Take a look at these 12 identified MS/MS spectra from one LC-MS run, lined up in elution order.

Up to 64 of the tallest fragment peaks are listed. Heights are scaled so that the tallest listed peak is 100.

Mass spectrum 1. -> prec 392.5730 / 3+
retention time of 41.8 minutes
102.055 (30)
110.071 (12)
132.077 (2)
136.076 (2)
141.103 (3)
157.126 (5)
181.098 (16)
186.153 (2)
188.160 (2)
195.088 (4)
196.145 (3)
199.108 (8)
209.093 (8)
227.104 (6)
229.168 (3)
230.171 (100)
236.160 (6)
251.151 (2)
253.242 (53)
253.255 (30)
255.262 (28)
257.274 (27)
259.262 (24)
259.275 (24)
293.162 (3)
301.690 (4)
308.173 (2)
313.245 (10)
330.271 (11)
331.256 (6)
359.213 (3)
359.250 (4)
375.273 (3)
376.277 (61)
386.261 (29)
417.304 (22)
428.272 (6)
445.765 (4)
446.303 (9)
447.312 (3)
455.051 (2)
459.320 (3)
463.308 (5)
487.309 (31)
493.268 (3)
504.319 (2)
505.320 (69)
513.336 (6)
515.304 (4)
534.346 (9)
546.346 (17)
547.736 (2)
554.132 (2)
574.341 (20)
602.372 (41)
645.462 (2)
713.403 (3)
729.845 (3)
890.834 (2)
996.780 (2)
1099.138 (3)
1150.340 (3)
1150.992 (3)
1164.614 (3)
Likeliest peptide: [+229.1629]-GVTSPEK[+229.1629] (prob. 90%)
Matched peaks: y(1) (376.277), y(2) (505.320), y(3) (602.372), y(3)^2+ (301.690), b(2) (386.261), b(3) (487.309), b(4) (574.341), y(1)-NH3 (359.250), a(4) (546.346), imm. E (102.055), tag ion (230.171)

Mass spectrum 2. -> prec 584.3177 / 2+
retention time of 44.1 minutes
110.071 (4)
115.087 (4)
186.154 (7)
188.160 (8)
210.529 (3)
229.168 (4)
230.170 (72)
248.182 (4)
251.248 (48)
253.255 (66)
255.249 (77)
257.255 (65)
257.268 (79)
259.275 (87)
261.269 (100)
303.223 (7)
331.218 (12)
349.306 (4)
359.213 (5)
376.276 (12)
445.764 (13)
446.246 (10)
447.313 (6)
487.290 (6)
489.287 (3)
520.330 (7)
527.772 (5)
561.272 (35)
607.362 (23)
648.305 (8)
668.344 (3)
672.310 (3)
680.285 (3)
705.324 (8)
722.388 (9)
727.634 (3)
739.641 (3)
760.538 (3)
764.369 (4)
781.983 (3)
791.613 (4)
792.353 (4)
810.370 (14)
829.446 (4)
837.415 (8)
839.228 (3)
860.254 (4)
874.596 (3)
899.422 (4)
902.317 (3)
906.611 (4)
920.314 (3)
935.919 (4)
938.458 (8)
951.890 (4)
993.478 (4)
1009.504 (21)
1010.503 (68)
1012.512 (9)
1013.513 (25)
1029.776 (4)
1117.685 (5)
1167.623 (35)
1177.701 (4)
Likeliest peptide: [+229.1629]-TDDSGSK[+229.1629] (prob. 90%)
Matched peaks: y(1) (376.276), y(3) (520.330), y(4) (607.362), y(5) (722.388), y(6) (837.415), b(1) (331.218), b(2) (446.246), b(3) (561.272), b(4) (648.305), b(5) (705.324), b(6) (792.353), a(1) (303.223), prec (1167.623), tag ion (230.170)

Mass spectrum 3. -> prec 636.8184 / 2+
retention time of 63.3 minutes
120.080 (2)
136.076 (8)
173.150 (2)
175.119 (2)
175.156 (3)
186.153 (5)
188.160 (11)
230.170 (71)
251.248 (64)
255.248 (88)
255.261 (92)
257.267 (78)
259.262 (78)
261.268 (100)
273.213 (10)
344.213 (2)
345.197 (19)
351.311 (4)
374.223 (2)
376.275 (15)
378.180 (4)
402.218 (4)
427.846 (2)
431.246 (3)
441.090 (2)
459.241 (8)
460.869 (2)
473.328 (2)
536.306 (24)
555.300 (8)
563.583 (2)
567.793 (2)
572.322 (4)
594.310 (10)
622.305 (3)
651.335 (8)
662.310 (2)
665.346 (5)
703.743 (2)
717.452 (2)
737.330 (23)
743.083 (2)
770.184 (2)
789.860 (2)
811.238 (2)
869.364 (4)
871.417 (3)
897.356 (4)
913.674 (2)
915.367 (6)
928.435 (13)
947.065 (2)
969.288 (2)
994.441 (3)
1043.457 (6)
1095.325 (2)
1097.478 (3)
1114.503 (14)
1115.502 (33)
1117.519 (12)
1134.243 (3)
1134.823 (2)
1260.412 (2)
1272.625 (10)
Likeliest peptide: [+229.1629]-DGGYDC[+57.0215]K[+229.1629] (prob. 99%)
Matched peaks: y(1) (376.275), y(2) (536.306), y(3) (651.335), y(5) (871.417), y(6) (928.435), b(1) (345.197), b(2) (402.218), b(3) (459.241), b(4) (622.305), b(5) (737.330), b(6) (897.356), a(2) (374.223), a(3) (431.246), a(4) (594.310), a(6) (869.364), prec (1272.625), imm. Y (136.076), tag ion (230.170)

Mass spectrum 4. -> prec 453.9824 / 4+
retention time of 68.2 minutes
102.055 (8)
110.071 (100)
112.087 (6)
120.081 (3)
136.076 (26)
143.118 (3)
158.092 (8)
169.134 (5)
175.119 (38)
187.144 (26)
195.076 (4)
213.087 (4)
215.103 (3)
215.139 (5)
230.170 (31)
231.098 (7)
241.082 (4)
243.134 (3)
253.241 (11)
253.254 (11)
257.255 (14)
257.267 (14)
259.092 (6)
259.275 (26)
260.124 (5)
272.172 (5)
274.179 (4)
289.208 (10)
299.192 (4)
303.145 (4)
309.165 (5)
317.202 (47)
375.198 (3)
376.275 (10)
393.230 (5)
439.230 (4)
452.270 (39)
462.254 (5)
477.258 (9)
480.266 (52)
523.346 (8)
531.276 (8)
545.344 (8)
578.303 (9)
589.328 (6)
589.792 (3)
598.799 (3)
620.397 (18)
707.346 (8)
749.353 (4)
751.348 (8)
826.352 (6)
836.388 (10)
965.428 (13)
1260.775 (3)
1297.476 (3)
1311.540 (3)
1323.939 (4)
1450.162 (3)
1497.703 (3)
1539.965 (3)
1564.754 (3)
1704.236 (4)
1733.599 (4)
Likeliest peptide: [+229.1629]-SYHTIEEETYRR (prob. 90%)
Matched peaks: y(1) (175.119), y(9)^2+ (598.799), b(1) (317.202), b(2) (480.266), b(3)^2+ (309.165), y(1)-NH3 (158.092), y(3)-NH3 (477.258), y(4)-NH3 (578.303), y(5)-NH3 (707.346), y(6)-NH3 (836.388), y(7)-NH3 (965.428), y(9)-H2O^2+ (589.792), b(2)-H2O (462.254), a(1) (289.208), a(2) (452.270), a(3) (589.328), int(TI-CO) (187.144), int(ET-H2O) (213.087), int(TI) (215.139), int(ET) (231.098), int(EE-H2O) (241.082), int(IE) (243.134), int(EE) (259.092), imm. E (102.055), imm. H (110.071), imm. R-NH3 (112.087), imm. Y (136.076), tag ion (230.170)

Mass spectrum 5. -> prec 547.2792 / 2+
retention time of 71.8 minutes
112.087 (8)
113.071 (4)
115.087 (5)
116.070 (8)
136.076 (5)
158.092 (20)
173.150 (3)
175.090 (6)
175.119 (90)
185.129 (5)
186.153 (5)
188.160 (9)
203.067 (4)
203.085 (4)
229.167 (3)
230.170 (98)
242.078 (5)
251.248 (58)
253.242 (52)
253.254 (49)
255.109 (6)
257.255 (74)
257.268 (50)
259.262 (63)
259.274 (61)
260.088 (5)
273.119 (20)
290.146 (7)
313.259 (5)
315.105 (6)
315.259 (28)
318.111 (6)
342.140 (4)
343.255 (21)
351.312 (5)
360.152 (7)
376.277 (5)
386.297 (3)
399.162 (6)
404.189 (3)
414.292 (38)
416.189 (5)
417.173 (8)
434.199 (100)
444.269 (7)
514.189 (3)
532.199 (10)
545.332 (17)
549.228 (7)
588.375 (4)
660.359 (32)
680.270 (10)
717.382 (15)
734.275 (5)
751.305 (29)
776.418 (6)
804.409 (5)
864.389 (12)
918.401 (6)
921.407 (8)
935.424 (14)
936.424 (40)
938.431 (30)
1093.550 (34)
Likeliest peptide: [+229.1629]-IAMDGSDR (prob. 99%)
Matched peaks: y(1) (175.119), y(2) (290.146), y(4) (434.199), y(5) (549.228), y(6) (680.270), y(7) (751.305), b(1) (343.255), b(2) (414.292), b(3) (545.332), b(4) (660.359), b(5) (717.382), b(6) (804.409), y(1)-NH3 (158.092), y(2)-NH3 (273.119), y(3)-NH3 (360.152), y(4)-H2O (416.189), y(4)-NH3 (417.173), y(5)-NH3 (532.199), y(7)-NH3 (734.275), a(1) (315.259), a(2) (386.297), a(6) (776.418), prec (1093.550), int(DGS-H2O) (242.078), int(DGS) (260.088), int(AMD) (318.111), imm. R-NH3 (112.087), tag ion (230.170)

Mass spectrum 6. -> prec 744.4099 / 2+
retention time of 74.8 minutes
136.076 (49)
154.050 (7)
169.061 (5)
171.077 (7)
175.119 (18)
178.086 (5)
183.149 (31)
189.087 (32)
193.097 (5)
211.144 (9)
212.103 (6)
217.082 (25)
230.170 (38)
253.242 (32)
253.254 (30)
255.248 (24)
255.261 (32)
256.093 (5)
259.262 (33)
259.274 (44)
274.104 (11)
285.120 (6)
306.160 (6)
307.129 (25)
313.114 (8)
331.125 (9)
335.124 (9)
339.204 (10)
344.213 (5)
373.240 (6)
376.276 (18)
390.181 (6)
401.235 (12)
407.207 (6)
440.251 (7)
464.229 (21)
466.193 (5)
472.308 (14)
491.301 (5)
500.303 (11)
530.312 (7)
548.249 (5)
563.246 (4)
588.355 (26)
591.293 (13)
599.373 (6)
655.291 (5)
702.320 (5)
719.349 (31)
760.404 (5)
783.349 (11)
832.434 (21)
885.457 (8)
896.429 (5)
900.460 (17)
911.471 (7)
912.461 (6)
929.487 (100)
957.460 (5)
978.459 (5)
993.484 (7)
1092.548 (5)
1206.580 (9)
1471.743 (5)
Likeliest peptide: [+229.1629]-GNVVEGDPDK[+229.1629] (prob. 90%)
Matched peaks: y(1) (376.276), y(2) (491.301), y(3) (588.355), y(5) (760.404), b(2) (401.235), b(3) (500.303), b(4) (599.373), b(7) (900.460), a(2) (373.240), a(3) (472.308), tag ion (230.170)

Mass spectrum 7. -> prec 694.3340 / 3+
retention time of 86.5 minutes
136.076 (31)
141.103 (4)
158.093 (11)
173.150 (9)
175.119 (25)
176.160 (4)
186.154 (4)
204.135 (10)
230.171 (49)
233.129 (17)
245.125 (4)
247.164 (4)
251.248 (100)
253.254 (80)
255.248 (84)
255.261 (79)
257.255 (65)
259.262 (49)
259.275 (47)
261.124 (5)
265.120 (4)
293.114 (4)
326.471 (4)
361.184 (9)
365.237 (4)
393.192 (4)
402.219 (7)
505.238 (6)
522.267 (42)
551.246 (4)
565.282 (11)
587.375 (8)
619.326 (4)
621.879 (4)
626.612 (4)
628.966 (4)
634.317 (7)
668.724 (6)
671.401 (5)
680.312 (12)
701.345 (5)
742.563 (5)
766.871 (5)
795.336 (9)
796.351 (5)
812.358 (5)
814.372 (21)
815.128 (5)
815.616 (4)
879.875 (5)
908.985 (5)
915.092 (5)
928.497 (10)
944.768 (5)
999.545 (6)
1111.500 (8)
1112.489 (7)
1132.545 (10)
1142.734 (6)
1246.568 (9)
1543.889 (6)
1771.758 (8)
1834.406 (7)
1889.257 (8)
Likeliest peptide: [+229.1629]-YGDDDK[+229.1629]DYEPYSR (prob. 99%)
Matched peaks: y(1) (175.119), y(4) (522.267), y(6) (814.372), y(9)^2+ (701.345), b(3) (565.282), b(4) (680.312), b(5) (795.336), b(7)^2+ (634.317), y(1)-NH3 (158.093), y(2)-NH3 (245.125), y(4)-NH3 (505.238), a(1) (365.237), imm. Y (136.076), tag ion (230.171)

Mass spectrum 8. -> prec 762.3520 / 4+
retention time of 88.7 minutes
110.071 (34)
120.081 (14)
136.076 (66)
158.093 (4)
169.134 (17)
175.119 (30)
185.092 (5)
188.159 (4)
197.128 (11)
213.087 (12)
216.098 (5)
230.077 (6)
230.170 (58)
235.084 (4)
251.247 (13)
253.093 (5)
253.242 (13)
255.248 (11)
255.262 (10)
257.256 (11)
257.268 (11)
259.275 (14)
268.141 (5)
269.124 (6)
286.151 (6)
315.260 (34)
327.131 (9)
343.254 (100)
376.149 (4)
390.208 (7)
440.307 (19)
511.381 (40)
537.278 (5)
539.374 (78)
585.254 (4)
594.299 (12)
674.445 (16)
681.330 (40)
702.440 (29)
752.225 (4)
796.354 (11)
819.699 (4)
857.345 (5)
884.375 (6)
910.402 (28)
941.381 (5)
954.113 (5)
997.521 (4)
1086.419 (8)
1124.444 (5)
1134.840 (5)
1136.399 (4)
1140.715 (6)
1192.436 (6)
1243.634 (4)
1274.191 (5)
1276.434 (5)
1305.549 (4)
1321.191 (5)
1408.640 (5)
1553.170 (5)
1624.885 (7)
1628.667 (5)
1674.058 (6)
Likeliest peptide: [+229.1629]-LPVYPDNHDNDRQNNDNDSGFSQR (prob. 99%)
Matched peaks: y(1) (175.119), y(3) (390.208), y(4) (537.278), y(5) (594.299), y(6) (681.330), y(7) (796.354), y(8) (910.402), y(16)^2+ (941.381), y(19)^2+ (1124.444), b(1) (343.254), b(2) (440.307), b(3) (539.374), b(4) (702.440), y(1)-NH3 (158.093), y(2)-NH3 (286.151), a(1) (315.260), a(3) (511.381), a(4) (674.445), int(PV-CO) (169.134), int(PD-CO) (185.092), int(PV) (197.128), int(PD) (213.087), int(SQ) (216.098), int(DN) (230.077), int(HD) (253.093), int(PDN) (327.131), int(YPD) (376.149), imm. H (110.071), imm. F (120.081), imm. Y (136.076), tag ion (230.170)

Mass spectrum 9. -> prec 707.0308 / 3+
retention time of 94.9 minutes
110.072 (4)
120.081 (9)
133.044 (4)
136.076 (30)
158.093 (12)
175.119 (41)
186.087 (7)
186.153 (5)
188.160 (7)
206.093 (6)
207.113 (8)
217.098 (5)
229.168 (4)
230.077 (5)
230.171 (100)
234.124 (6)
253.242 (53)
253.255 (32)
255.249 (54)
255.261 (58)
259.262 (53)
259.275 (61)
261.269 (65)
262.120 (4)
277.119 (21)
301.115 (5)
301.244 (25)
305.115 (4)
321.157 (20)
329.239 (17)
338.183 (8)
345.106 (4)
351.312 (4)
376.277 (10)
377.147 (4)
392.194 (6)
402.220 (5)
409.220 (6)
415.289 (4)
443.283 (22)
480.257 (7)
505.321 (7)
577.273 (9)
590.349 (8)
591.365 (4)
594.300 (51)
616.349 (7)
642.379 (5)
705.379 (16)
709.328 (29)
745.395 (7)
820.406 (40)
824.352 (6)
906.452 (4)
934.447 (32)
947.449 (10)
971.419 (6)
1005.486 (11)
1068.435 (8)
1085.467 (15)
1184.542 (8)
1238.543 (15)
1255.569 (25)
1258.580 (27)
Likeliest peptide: [+229.1629]-GDLTESDC[+57.0215]LSAVHEK[+229.1629] (prob. 90%)
Matched peaks: y(1) (376.277), y(2) (505.321), y(3) (642.379), b(2) (402.220), b(4) (616.349), b(5) (745.395), b(7) (947.449), imm. H (110.072), imm. C(cam) (133.044), tag ion (230.171)

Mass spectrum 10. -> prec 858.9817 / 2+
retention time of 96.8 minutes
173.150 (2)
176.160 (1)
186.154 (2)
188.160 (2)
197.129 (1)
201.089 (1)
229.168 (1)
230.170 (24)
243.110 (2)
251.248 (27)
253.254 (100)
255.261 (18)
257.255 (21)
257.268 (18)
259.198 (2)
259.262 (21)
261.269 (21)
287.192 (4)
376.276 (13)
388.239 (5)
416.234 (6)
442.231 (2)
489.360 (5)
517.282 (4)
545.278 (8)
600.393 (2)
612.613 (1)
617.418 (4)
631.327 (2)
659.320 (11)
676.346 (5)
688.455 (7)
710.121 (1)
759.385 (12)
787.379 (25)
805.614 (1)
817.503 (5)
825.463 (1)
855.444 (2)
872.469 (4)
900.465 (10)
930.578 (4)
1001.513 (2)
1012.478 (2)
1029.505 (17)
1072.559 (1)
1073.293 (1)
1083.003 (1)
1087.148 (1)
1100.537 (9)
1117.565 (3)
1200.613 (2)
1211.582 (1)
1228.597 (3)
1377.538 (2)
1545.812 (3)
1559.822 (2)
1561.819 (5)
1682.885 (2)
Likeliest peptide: [+229.1629]-GEENQIEAQIK[+229.1629] (prob. 99%)
Matched peaks: y(1) (376.276), y(2) (489.360), y(3) (617.418), y(4) (688.455), y(5) (817.503), y(6) (930.578), b(1) (287.192), b(2) (416.234), b(3) (545.278), b(4) (659.320), b(5) (787.379), b(6) (900.465), b(7) (1029.505), b(8) (1100.537), b(9) (1228.597), y(3)-NH3 (600.393), b(7)-NH3 (1012.478), b(9)-NH3 (1211.582), a(1) (259.198), a(2) (388.239), a(3) (517.282), a(4) (631.327), a(5) (759.385), a(6) (872.469), a(7) (1001.513), a(9) (1200.613), int(QIEA) (442.231), tag ion (230.170)

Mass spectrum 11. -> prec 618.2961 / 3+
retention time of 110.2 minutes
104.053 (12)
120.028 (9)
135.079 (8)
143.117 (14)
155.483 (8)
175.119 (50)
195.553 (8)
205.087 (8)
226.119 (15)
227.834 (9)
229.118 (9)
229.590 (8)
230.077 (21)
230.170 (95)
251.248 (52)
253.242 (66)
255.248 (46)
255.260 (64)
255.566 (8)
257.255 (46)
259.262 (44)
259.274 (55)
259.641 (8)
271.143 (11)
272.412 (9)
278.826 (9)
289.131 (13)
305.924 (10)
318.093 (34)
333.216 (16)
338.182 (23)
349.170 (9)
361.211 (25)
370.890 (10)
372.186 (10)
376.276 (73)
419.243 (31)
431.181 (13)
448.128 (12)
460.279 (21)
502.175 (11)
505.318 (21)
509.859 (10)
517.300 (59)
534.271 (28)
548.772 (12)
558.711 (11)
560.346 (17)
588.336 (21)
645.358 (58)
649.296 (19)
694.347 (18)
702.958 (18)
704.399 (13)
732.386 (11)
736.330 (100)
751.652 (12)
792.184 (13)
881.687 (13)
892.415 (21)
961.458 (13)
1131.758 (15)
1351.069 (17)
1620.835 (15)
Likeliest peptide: [+229.1629]-MVGAGSGGDGVSDDIMR (prob. 99%)
Matched peaks: y(1) (175.119), y(3) (419.243), y(4) (534.271), y(5) (649.296), y(6) (736.330), y(8) (892.415), b(1) (361.211), b(2) (460.279), b(3) (517.300), b(4) (588.336), b(5) (645.358), b(6) (732.386), b(9) (961.458), y(2)-NH3 (289.131), a(1) (333.216), a(4) (560.346), a(6) (704.399), int(GGD) (230.077), int(SDD) (318.093), imm. M (104.053), tag ion (230.170)

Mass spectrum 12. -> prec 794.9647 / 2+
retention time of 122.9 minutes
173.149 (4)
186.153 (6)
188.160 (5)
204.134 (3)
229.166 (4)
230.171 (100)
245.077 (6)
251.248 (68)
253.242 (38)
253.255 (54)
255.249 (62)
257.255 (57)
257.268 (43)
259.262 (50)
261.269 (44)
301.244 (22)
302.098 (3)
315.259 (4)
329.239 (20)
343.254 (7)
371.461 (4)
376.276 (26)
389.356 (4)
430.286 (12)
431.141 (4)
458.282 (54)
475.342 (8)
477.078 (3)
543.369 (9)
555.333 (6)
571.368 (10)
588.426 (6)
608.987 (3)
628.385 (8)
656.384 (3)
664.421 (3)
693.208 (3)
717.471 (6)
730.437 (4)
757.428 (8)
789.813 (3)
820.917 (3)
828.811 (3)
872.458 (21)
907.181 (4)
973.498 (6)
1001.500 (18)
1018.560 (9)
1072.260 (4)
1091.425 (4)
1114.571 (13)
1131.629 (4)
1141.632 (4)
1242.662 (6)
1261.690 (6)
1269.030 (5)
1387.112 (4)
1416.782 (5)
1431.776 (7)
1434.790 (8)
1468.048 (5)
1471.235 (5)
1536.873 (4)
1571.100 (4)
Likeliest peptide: [+229.1629]-VEIGEDELVK[+229.1629] (prob. 99%)
Matched peaks: y(1) (376.276), y(2) (475.342), y(3) (588.426), y(4) (717.471), y(7) (1018.560), b(1) (329.239), b(2) (458.282), b(3) (571.368), b(4) (628.385), b(5) (757.428), b(6) (872.458), b(7) (1001.500), b(8) (1114.571), a(1) (301.244), a(2) (430.286), a(3) (543.369), a(7) (973.498), int(GED) (302.098), int(GEDE) (431.141), tag ion (230.171)

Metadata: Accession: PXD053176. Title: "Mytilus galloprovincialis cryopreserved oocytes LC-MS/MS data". The sample material stems from Mytilus galloprovincialis. The sample: material: oocytes; multiplexed conditions: seawater control, DMSO 1.5 M, ethylene glycol 1.5 M, each cryoprotectant with flash freezing or monitored slow freezing; fraction: 2. Digestion enzyme: trypsin. Run on LTQ Orbitrap Elite.